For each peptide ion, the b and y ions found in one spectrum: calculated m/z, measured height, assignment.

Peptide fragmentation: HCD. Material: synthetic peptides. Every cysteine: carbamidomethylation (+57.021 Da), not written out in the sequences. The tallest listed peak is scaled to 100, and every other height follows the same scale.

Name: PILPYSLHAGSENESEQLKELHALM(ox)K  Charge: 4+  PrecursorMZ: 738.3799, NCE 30
mz=147.113; abundance=3; assignment=y1
mz=211.144; abundance=100; assignment=b2
mz=294.148; abundance=16; assignment=y2
mz=324.228; abundance=33; assignment=b3
mz=407.232; abundance=7; assignment=y3
mz=461.263; abundance=8; assignment=b8²⁺
mz=478.269; abundance=10; assignment=y4
mz=496.782; abundance=2; assignment=b9²⁺
mz=615.328; abundance=8; assignment=y5
mz=671.376; abundance=3; assignment=b6
mz=728.412; abundance=7; assignment=y6
mz=784.460; abundance=3; assignment=b7
mz=789.725; abundance=3; assignment=y21³⁺
mz=843.430; abundance=3; assignment=y14²⁺
mz=844.080; abundance=7; assignment=y22³⁺
mz=857.455; abundance=10; assignment=y7
mz=876.431; abundance=64; assignment=y23³⁺
mz=914.125; abundance=33; assignment=y24³⁺
mz=921.519; abundance=2; assignment=b8
mz=951.467; abundance=8; assignment=y16²⁺
mz=979.978; abundance=16; assignment=y17²⁺
mz=985.550; abundance=10; assignment=y8
mz=1015.497; abundance=26; assignment=y18²⁺
mz=1084.026; abundance=16; assignment=y19²⁺
mz=1168.592; abundance=3; assignment=b21²⁺
mz=1184.084; abundance=3; assignment=y21²⁺

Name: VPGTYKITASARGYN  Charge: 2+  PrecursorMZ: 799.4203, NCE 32
mz=133.061; abundance=3; assignment=y1
mz=197.128; abundance=8; assignment=b2
mz=254.150; abundance=4; assignment=b3
mz=355.198; abundance=8; assignment=b4
mz=518.261; abundance=7; assignment=b5
mz=540.793; abundance=4; assignment=y10²⁺
mz=580.284; abundance=4; assignment=y5
mz=622.325; abundance=4; assignment=y11²⁺
mz=623.351; abundance=4; assignment=b12²⁺
mz=646.356; abundance=8; assignment=b6
mz=667.316; abundance=13; assignment=y6
mz=672.849; abundance=6; assignment=y12²⁺
mz=701.360; abundance=10; assignment=y13²⁺
mz=733.394; abundance=7; assignment=b14²⁺
mz=738.353; abundance=17; assignment=y7
mz=749.886; abundance=100; assignment=y14²⁺
mz=759.440; abundance=8; assignment=b7
mz=839.401; abundance=59; assignment=y8
mz=952.485; abundance=56; assignment=y9
mz=1080.580; abundance=28; assignment=y10
mz=1243.643; abundance=18; assignment=y11
mz=1401.712; abundance=15; assignment=y13

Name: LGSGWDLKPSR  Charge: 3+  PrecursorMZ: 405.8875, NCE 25
mz=171.113; abundance=7; assignment=b2
mz=175.119; abundance=1; assignment=y1
mz=300.695; abundance=5; assignment=y5²⁺
mz=358.208; abundance=2; assignment=y6²⁺
mz=359.204; abundance=20; assignment=y3
mz=451.248; abundance=4; assignment=y7²⁺
mz=479.759; abundance=11; assignment=y8²⁺
mz=487.299; abundance=6; assignment=y4
mz=523.275; abundance=36; assignment=y9²⁺
mz=551.786; abundance=100; assignment=y10²⁺
mz=600.383; abundance=7; assignment=y5
mz=616.273; abundance=3; assignment=b6
mz=715.410; abundance=7; assignment=y6

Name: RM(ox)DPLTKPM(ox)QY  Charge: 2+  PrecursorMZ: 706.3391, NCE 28
mz=310.140; abundance=6; assignment=y2
mz=419.171; abundance=94; assignment=b3
mz=551.773; abundance=6; assignment=b9²⁺
mz=554.228; abundance=100; assignment=y4
mz=615.802; abundance=19; assignment=b10²⁺
mz=629.308; abundance=12; assignment=b5
mz=682.323; abundance=12; assignment=y5
mz=730.355; abundance=19; assignment=b6
mz=858.450; abundance=69; assignment=b7
mz=993.507; abundance=56; assignment=y8

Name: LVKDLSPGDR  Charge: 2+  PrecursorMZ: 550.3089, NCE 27
mz=175.119; abundance=5; assignment=y1
mz=213.160; abundance=8; assignment=b2
mz=341.255; abundance=1; assignment=b3
mz=444.233; abundance=100; assignment=y8²⁺
mz=456.282; abundance=8; assignment=b4
mz=493.767; abundance=14; assignment=y9²⁺
mz=531.252; abundance=17; assignment=y5
mz=569.366; abundance=5; assignment=b5
mz=644.336; abundance=16; assignment=y6
mz=656.398; abundance=3; assignment=b6
mz=759.363; abundance=34; assignment=y7
mz=887.458; abundance=22; assignment=y8
mz=925.499; abundance=1; assignment=b9

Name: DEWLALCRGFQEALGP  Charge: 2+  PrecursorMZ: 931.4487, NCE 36
mz=116.071; abundance=62; assignment=y1
mz=173.092; abundance=100; assignment=y2
mz=245.077; abundance=23; assignment=b2
mz=286.176; abundance=7; assignment=y3
mz=357.213; abundance=1; assignment=y4
mz=431.156; abundance=57; assignment=b3
mz=544.240; abundance=22; assignment=b4
mz=615.277; abundance=17; assignment=b5
mz=688.824; abundance=1; assignment=b11²⁺
mz=728.361; abundance=3; assignment=b6
mz=753.346; abundance=4; assignment=b12²⁺
mz=888.392; abundance=1; assignment=b7
mz=974.505; abundance=3; assignment=y9
mz=1044.493; abundance=6; assignment=b8
mz=1101.515; abundance=5; assignment=b9
mz=1134.536; abundance=8; assignment=y10
mz=1247.620; abundance=7; assignment=y11
mz=1248.583; abundance=10; assignment=b10
mz=1318.657; abundance=9; assignment=y12
mz=1376.642; abundance=4; assignment=b11
mz=1431.741; abundance=2; assignment=y13
mz=1505.684; abundance=4; assignment=b12
mz=1576.721; abundance=2; assignment=b13